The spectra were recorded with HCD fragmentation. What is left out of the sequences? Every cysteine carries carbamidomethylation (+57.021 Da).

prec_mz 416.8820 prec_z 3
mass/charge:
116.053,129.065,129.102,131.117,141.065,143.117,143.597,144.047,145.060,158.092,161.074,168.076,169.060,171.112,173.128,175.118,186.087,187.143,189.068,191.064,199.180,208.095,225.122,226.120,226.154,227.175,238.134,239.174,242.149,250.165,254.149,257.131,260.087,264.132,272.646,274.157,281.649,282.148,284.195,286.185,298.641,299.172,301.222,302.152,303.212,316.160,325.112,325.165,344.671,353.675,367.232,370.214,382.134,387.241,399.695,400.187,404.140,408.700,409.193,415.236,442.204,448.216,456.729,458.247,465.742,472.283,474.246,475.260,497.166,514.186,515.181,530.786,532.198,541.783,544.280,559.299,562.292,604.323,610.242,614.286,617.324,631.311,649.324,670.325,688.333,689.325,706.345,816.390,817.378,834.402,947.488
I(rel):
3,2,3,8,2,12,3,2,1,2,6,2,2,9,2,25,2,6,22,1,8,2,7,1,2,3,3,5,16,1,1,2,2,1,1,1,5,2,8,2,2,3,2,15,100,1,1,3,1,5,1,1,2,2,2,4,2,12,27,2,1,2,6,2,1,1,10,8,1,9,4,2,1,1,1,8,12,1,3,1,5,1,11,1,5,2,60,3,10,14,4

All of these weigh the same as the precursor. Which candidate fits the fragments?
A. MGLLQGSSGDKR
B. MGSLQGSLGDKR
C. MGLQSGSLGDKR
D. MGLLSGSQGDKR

The answer is A, MGLLQGSSGDKR. Matched ions (b and y): 18 for A, 7 for B, 10 for C and 12 for D.

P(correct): 0.99
Fragment matches: 175.118: y(1), 303.212: y(2), 475.260: y(4), 238.134: y(4)++, 562.292: y(5), 281.649: y(5)++, 649.324: y(6), 325.165: y(6)++, 706.345: y(7), 353.675: y(7)++, 834.402: y(8), 947.488: y(9), 474.246: y(9)++, 530.786: y(10)++, 559.299: y(11)++, 189.068: b(2), 302.152: b(3), 415.236: b(4), 158.092: y(1)-NH3, 286.185: y(2)-NH3, 143.597: y(2)-NH3++, 544.280: y(5)-H2O, 272.646: y(5)-H2O++, 631.311: y(6)-H2O, 316.160: y(6)-H2O++, 688.333: y(7)-H2O, 689.325: y(7)-NH3, 344.671: y(7)-H2O++, 816.390: y(8)-H2O, 817.378: y(8)-NH3, 408.700: y(8)-H2O++, 409.193: y(8)-NH3++, 670.325: b(7)-NH3, 161.074: a(2), 274.157: a(3), 387.241: a(4), 143.117: internal-GL-CO, 145.060: internal-GS, 171.112: internal-GL, 186.087: internal-QG, 199.180: internal-LL-CO, 227.175: internal-LL, 242.149: internal-LQ, 260.087: internal-SGD, 284.195: internal-GLL, 299.172: internal-LQG